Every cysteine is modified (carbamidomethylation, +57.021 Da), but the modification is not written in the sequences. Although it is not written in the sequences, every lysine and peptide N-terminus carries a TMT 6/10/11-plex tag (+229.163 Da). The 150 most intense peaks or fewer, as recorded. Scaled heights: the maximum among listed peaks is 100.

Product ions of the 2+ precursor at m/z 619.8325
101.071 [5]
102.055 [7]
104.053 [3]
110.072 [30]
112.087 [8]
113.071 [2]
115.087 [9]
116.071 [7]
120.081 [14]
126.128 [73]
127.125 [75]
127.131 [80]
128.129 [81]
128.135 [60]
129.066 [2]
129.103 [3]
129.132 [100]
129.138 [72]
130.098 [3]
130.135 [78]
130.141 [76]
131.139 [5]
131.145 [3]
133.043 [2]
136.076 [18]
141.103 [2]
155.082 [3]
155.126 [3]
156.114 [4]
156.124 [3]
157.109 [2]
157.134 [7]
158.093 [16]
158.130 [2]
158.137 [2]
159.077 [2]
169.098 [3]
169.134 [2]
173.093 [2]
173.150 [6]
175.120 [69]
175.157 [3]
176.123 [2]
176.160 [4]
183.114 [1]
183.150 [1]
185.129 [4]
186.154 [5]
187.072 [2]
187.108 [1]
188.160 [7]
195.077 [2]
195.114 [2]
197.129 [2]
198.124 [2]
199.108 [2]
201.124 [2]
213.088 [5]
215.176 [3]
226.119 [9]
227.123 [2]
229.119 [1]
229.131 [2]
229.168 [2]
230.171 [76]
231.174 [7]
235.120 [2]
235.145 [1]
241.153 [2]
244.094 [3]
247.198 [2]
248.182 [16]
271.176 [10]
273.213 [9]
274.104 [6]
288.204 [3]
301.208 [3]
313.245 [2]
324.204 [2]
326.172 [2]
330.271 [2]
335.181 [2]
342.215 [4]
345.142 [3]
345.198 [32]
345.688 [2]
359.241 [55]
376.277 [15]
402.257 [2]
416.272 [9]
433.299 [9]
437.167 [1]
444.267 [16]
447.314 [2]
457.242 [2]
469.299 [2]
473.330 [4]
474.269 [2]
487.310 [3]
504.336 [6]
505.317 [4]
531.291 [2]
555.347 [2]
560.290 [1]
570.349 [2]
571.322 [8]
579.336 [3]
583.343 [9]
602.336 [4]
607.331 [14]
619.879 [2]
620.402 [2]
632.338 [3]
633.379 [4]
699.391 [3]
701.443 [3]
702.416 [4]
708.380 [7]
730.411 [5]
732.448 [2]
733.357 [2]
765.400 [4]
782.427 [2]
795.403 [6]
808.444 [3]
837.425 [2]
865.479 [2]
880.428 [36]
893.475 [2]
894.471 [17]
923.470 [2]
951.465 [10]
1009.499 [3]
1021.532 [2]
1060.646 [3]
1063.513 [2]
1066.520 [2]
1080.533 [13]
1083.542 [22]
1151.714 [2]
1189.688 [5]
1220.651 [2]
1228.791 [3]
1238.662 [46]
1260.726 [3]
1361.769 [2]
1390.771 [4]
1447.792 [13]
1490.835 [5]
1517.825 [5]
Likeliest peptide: DVYTGDALR
Certainty: 99%
Alternative assignments: none
Modified residues: only the fixed ones
Calculated mass: 1237.6506 Da
Mass error: -0.1 ppm
Explained intensity: 73%
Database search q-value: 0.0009
Species: Homo sapiens
Neutral mass: 1237.650 Da
Order not shown by the fragments: none
Ion assignments: 175.12 y1, 288.20 y2, 359.24 y3, 474.27 y4, 531.29 y5, 632.34 y6, 795.40 y7, 894.47 y8, 345.20 b1, 444.27 b2, 607.33 b3, 708.38 b4, 765.40 b5, 880.43 b6, 951.47 b7, 157.11 y1-H2O, 158.09 y1-NH3, 271.18 y2-NH3, 342.22 y3-NH3, 457.24 y4-NH3, 416.27 a2, 579.34 a3, 923.47 a7, 1238.66 parent, 244.09 internal GDA, 274.10 internal TGD, 345.14 internal TGDA, 437.17 internal YTGD, 112.09 imm(R-NH3), 136.08 imm(Y), 230.17 intact tag, 126.13 reporter, 127.13 reporter, 127.13 reporter, 128.13 reporter, 128.14 reporter, 129.13 reporter, 129.14 reporter, 130.14 reporter, 130.14 reporter, 131.14 reporter, 131.15 reporter, 176.12 y1 isotope, 231.17 intact tag isotope

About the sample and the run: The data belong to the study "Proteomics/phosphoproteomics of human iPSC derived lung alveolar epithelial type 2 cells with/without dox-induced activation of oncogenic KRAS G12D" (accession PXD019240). The sample derives from Homo sapiens. Sample details: strain: iPSC line with NKX2-1 GFP and SFTPC tdTomato reporters; material: iPSC-derived alveolar epithelial type 2 cells; genotype: doxycycline-inducible KRAS G12D in AAVS1; extract: whole proteome; tmt mix: doxycycline vs vehicle. The peptides come from proteins digested with trypsin. The spectra were recorded on Q Exactive HF-X. Fragment peaks have been charge-reduced to 1+ wherever their charge could be determined.